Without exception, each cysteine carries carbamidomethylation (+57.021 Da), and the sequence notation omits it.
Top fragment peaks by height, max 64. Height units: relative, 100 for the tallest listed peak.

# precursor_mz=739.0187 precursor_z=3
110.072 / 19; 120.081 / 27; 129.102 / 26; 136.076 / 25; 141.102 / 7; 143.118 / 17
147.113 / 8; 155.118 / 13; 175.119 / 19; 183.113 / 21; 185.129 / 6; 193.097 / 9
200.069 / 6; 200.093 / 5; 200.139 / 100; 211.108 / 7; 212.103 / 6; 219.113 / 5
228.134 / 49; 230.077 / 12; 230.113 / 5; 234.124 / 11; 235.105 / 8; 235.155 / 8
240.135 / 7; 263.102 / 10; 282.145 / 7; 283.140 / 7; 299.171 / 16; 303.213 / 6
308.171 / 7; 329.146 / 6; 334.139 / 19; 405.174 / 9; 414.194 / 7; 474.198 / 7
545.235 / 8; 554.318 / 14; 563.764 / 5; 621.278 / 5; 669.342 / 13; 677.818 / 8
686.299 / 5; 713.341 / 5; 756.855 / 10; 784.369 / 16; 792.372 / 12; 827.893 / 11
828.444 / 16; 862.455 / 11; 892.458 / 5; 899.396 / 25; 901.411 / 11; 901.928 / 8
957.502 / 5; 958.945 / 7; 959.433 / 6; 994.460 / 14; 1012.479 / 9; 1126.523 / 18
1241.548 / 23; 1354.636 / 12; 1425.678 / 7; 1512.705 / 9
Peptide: NLADFAASALDNIDDDNHKR (prob. 0.99)
Modified residues: none
Intensity explained: 67%
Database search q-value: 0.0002
Neutral mass: 2214.034 Da
Stretches of unproven order: N1-L2, N17-H18
Peaks accounted for:
110.072 / 19 <imm(H)>; 120.081 / 27 <imm(F)>; 129.102 / 26 <unassigned>; 136.076 / 25 <unassigned>; 141.102 / 7 <unassigned>; 143.118 / 17 <unassigned>
147.113 / 8 <unassigned>; 155.118 / 13 <unassigned>; 175.119 / 19 <y1>; 183.113 / 21 <unassigned>; 185.129 / 6 <int. LA>; 193.097 / 9 <unassigned>
200.069 / 6 <unassigned>; 200.093 / 5 <unassigned>; 200.139 / 100 <a2>; 211.108 / 7 <b2-NH3>; 212.103 / 6 <int. AAS-H2O>; 219.113 / 5 <int. FA>
228.134 / 49 <b2>; 230.077 / 12 <int. DN>; 230.113 / 5 <int. AAS>; 234.124 / 11 <unassigned>; 235.105 / 8 <unassigned>; 235.155 / 8 <unassigned>
240.135 / 7 <unassigned>; 263.102 / 10 <int. DF>; 282.145 / 7 <b3-NH3>; 283.140 / 7 <unassigned>; 299.171 / 16 <b3>; 303.213 / 6 <y2>
308.171 / 7 <unassigned>; 329.146 / 6 <unassigned>; 334.139 / 19 <int. ADF>; 405.174 / 9 <int. ADFA>; 414.194 / 7 <b4>; 474.198 / 7 <unassigned>
545.235 / 8 <unassigned>; 554.318 / 14 <y4>; 563.764 / 5 <y9^2+>; 621.278 / 5 <y10^2+>; 669.342 / 13 <y5>; 677.818 / 8 <y11^2+>
686.299 / 5 <unassigned>; 713.341 / 5 <y12^2+>; 756.855 / 10 <y13^2+>; 784.369 / 16 <y6>; 792.372 / 12 <y14^2+>; 827.893 / 11 <y15^2+>
828.444 / 16 <unassigned>; 862.455 / 11 <unassigned>; 892.458 / 5 <unassigned>; 899.396 / 25 <y7>; 901.411 / 11 <unassigned>; 901.928 / 8 <unassigned>
957.502 / 5 <unassigned>; 958.945 / 7 <y17^2+>; 959.433 / 6 <unassigned>; 994.460 / 14 <y18^2+>; 1012.479 / 9 <y8>; 1126.523 / 18 <y9>
1241.548 / 23 <y10>; 1354.636 / 12 <y11>; 1425.678 / 7 <y12>; 1512.705 / 9 <y13>

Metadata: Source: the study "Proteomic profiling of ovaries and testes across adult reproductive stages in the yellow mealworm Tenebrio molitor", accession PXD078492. Species: Tenebrio molitor. Sample details: material: ovary; time: 1 days post-eclosion. Enzyme used for proteolysis: trypsin. Recorded with HCD fragmentation (instrument: Q Exactive HF).